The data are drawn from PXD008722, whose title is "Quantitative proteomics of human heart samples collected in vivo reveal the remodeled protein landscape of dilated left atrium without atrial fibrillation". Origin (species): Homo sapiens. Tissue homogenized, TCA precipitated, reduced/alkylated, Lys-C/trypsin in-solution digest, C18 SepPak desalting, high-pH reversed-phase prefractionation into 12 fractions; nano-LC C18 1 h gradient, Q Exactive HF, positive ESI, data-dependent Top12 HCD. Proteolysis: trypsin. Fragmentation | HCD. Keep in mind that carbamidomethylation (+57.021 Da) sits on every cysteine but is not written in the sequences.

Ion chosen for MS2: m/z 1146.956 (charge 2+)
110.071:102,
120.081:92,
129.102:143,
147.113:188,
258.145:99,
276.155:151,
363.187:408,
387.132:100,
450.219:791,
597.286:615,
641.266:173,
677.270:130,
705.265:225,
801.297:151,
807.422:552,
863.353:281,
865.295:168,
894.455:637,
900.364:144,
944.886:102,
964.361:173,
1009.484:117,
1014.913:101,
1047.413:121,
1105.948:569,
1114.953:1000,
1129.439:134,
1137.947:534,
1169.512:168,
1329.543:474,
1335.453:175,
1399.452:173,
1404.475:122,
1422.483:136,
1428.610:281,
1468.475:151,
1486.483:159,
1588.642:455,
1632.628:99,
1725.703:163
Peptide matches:
- EAGM(+15.99)YHCVCCDSPLFSSEK (prob. 0.99)
Modified residues: oxidation on M4
Chemical formula: C94H141N25O34S4
Backbone bonds with an ion: 14 of 18
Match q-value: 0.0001
Observed mass: 2291.897 Da
Residues the ladder does not order: E1-M4, P13-L14
Ions assigned: immonium H (110.071); immonium F (120.081); y1-H2O (129.102); y1 (147.113); y2-H2O (258.145); y2 (276.155); y3 (363.187); b4-H2O (387.132); y4 (450.219); y5 (597.286); b6-CH4SO (641.266); a6 (677.270); b6 (705.265); b7-CH4SO (801.297); y7 (807.422); y14^2+ (863.353); b7 (865.295); y8 (894.455); b8-CH4SO (900.364); y15^2+ (944.886); b8 (964.361); y9 (1009.484); precursor-CH4SO^2+ (1114.953); precursor-H2O^2+ (1137.947); y10 (1169.512); y11 (1329.543); b11-CH4SO (1335.453); b11 (1399.452); b12-CH4SO (1422.483); y12 (1428.610); b12-H2O (1468.475); b12 (1486.483); y13 (1588.642); b14-CH4SO (1632.628); y14 (1725.703)